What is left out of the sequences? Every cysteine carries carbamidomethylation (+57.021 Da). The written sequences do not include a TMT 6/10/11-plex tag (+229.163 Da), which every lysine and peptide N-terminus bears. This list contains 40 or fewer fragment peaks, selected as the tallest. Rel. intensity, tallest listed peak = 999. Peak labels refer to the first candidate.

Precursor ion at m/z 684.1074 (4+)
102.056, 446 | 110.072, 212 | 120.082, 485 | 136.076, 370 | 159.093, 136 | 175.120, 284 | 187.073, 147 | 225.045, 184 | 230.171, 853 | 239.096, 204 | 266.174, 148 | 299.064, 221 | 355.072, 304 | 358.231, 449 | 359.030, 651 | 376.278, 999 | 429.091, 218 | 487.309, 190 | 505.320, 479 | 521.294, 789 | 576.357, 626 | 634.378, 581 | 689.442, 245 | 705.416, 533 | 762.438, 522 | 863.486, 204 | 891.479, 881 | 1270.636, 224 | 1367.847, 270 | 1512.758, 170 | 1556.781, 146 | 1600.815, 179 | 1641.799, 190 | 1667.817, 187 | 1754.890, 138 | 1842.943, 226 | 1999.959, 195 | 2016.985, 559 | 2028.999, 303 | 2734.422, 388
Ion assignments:
376.28	y1
505.32	y2
576.36	y3
689.44	y4
1600.82	y12
1842.94	y14
2029.00	y16
358.23	b1
521.29	b2
634.38	b3
705.42	b4
762.44	b5
891.48	b6
487.31	y2-H2O
863.49	a6
187.07	internal GE
102.06	E immonium
120.08	F immonium
136.08	Y immonium
230.17	tag ion
Suggested sequence: QYLAGELELEFTPQGTLAEK with a calcium ion in place of two protons (+37.947 Da); the site is not settled 90%
Source protein: CoA transferase subunit A (H16_A1331, Q0KC00)
Protein's organism: Cupriavidus necator

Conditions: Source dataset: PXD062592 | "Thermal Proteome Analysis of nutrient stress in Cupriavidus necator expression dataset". Sample from Cupriavidus necator H16. Sample conditions: strain: H16; material: cells. enzyme=trypsin. Run on Q Exactive. Processing: isotope clusters collapsed and converted to charge 1; other peaks left as measured.